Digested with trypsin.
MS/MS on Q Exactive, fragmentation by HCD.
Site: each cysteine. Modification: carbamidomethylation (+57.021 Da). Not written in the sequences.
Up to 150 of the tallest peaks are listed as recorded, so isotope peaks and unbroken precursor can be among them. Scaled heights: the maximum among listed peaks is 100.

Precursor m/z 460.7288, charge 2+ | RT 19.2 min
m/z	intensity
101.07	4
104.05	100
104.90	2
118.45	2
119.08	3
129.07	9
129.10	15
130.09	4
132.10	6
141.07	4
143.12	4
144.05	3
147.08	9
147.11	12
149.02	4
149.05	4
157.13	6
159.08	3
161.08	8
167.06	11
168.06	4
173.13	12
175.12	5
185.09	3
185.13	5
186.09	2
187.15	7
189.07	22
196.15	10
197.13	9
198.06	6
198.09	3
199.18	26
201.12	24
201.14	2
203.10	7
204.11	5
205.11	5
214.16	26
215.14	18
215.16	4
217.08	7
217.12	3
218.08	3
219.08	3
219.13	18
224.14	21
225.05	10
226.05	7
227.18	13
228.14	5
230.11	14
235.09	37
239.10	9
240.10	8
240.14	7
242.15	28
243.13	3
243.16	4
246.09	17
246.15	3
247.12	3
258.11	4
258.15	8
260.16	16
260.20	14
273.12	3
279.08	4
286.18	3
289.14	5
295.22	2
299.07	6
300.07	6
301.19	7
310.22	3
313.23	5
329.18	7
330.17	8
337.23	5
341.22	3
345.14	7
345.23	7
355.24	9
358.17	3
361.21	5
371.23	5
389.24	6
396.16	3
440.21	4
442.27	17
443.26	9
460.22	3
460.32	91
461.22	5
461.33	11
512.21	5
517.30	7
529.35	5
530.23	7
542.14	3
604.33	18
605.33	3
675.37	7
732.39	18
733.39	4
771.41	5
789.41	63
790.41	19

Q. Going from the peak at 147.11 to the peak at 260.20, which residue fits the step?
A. The distance between the peaks is 113.09, which fits the residue mass of leucine or isoleucine (L/I), 113.08.

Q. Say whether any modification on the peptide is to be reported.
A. No, none to report.

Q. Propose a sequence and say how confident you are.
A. MGGASGAELK
Match confidence: confident
Competing matches: none found

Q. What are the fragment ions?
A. y1+ = 147.11, y2+ = 260.20, y3+ = 389.24, y5+ = 517.30, y6+ = 604.33, y7+ = 675.37, y8+ = 732.39, y9+ = 789.41, b2+ = 189.07, b3+ = 246.09, y1-H2O+ = 129.10, y1-NH3+ = 130.09, y3-H2O+ = 371.23, y4-H2O+ = 442.27, y4-NH3+ = 443.26, y7-H2O++ = 329.18, y9-H2O+ = 771.41, a2+ = 161.08, internal GGA = 186.09, internal GAE-H2O = 240.10, internal GAE = 258.11, internal GGAS = 273.12, internal SGAE = 345.14, imm(M) = 104.05, y6+ 13C = 605.33, y8+ 13C = 733.39, y9+ 13C = 790.41